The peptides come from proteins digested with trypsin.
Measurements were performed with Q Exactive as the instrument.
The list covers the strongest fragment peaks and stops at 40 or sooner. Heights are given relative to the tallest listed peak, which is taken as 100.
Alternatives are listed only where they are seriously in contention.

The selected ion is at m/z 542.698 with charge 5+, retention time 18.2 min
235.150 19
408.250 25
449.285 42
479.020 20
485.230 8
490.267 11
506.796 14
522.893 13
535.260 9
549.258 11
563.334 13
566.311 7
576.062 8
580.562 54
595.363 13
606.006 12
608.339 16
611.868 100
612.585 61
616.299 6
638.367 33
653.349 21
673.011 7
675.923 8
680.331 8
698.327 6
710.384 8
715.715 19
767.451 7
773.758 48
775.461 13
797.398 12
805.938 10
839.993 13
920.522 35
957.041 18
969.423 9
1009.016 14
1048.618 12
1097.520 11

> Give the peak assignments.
[(449.29, "y(7) 2+"), (506.80, "y(8) 2+ +D"), (563.33, "y(9) 2+ +L"), (611.87, "y(10) 2+ +P"), (408.25, "y(10) 3+"), (675.92, "y(11) 2+ +K"), (775.46, "y(13) 2+ +AQ"), (839.99, "y(14) 2+ +E"), (606.01, "y(15) 3+ +H"), (957.04, "y(16) 2+ +P"), (638.37, "y(16) 3+"), (773.76, "y(20) 3+"), (797.40, "b(7)"), (616.30, "b(11) 2+"), (680.33, "b(12) 2+ +Q"), (767.45, "y(6)-NH3")]

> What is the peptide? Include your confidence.
VYKGPDHPHEAQKPLDLPIRDKR (99%)